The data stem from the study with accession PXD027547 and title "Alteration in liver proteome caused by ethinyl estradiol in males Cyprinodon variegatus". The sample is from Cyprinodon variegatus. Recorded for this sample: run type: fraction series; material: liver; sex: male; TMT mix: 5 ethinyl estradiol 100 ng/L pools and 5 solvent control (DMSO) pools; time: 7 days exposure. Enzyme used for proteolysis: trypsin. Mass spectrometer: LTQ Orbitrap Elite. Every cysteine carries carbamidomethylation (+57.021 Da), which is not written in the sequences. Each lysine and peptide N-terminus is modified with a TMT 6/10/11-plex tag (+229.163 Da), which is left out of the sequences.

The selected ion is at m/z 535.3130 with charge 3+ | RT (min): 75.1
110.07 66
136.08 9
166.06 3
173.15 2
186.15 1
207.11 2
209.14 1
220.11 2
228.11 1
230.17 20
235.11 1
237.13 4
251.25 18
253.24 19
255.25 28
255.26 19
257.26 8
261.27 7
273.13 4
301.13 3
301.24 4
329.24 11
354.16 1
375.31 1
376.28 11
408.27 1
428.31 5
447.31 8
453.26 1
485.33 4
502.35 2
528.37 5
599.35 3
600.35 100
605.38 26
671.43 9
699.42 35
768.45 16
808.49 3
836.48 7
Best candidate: VVGDVHYASAK
Est. probability: 0.99
Bond coverage: 9 of 10
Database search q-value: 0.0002
Neutral mass: 1602.917 Da
Identified fragments: [(110.07, "imm H"), (136.08, "imm Y"), (207.11, "internal YA-CO"), (209.14, "internal VH-CO"), (230.17, "tag ion"), (235.11, "internal YA"), (237.13, "internal VH"), (273.13, "internal HY-CO"), (301.13, "internal HY"), (301.24, "a(1)"), (329.24, "b(1)"), (376.28, "y(1)"), (428.31, "b(2)"), (447.31, "y(2)"), (453.26, "y(6)++"), (485.33, "b(3)"), (600.35, "b(4)"), (605.38, "y(4)"), (671.43, "a(5)"), (699.42, "b(5)"), (768.45, "y(5)"), (808.49, "a(6)"), (836.48, "b(6)")]